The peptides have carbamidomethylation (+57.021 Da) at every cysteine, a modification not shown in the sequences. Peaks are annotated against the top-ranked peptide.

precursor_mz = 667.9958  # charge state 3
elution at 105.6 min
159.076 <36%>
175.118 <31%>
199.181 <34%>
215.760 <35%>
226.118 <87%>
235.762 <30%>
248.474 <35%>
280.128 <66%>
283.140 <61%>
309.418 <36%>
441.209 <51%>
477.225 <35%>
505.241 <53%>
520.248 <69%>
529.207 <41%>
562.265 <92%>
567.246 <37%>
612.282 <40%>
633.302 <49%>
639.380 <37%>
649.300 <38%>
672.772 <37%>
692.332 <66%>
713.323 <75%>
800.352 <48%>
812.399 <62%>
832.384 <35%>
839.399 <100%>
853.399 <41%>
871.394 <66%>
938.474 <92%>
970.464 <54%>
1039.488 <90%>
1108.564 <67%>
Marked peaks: 280.13 (y2 +FN); 505.24 (y4 +PQ); 562.27 (y5 +G); 633.30 (y6 +A); 832.38 (y8 +AQ); 159.08 (b2 +SA); 800.35 (b8); 871.39 (b9 +A); 970.46 (b10 +V); 853.40 (b9-H2O); 1039.49 (b11-H2O); 226.12 (internal AGP); 283.14 (internal GPQ); 529.21 (internal PVCGD)
Top candidate: SAPVCGDLAVSLAQAGPQFN (prob. 90%)
PTMs: only the fixed ones
Share of listed intensity explained: 45%
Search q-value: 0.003
Neutral mass: 2000.966 Da
Peptide ends: one end was not made by the enzyme
Residues the ladder does not order: S1-A2, P3-L8, S11-L12, A13-Q14, P17-Q18, F19-N20

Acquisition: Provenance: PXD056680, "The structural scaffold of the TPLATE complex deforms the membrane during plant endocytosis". The sample under study is from Arabidopsis thaliana. Purified TPLATE complex crosslinked with DSSO in solution, reduced, alkylated, Trypsin/LysC digested; nanoLC on 50 cm μPAC C18 column, Orbitrap Fusion Lumos data-dependent acquisition with stepped HCD. Enzyme: trypsin.